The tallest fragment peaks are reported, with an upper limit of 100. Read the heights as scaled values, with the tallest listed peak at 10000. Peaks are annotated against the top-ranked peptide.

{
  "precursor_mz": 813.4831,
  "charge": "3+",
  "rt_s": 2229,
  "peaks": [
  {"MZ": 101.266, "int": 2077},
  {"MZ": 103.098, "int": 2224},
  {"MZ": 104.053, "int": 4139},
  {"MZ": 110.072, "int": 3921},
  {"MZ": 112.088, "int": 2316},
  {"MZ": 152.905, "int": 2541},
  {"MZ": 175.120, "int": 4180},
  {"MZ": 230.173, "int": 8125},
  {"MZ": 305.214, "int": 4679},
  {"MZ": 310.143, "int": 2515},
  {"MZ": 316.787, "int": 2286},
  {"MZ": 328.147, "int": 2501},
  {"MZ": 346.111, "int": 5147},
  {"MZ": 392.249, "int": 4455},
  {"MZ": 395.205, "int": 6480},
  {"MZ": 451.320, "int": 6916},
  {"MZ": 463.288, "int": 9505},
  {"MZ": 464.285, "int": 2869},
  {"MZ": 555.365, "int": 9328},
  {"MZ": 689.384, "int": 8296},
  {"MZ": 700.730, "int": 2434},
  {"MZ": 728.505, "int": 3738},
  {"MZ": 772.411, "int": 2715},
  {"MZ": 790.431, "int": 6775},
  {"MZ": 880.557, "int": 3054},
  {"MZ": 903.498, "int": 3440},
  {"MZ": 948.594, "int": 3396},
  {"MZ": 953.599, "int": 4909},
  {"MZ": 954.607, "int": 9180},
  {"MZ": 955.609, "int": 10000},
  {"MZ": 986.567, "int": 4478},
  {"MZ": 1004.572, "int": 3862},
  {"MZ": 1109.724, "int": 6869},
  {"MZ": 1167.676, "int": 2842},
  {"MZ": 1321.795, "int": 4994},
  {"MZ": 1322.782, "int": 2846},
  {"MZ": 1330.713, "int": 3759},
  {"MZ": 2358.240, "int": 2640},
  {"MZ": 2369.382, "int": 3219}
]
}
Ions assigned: 451.320 y1; 1109.724 y4; 555.365 y4^2+; 1321.795 y6; 392.249 b1; 463.288 b2; 689.384 b4; 790.431 b5; 1004.572 b7; 772.411 b5-18; 986.567 b7-18; 310.143 internal-PDP; 305.214 tag ion
Candidates, best first:
1. (+304.21)-SAPETLTLPDPEK(+304.21)K(+304.21) [0.99]
Modified residues: a TMTpro tag on the N-terminus, a TMTpro tag on K13 and a TMTpro tag on K14
Molecular formula: C91[13C]21H187N19[15N]6O33
Monoisotopic mass: 2437.4250 Da
Error: +1.0 ppm
Bond coverage: 8 of 13
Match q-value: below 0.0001
Protein match: Cytoplasmic phosphatidylinositol transfer protein 1 (Pitpnc1, Q8K4R4)
Location: 299-312
Measured neutral mass: 2437.427 Da

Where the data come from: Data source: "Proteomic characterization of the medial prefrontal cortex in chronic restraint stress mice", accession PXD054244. Organism: Mus musculus. The sample: material: medial prefrontal cortex. Digestion enzyme: trypsin. Spectra from Orbitrap Fusion Lumos.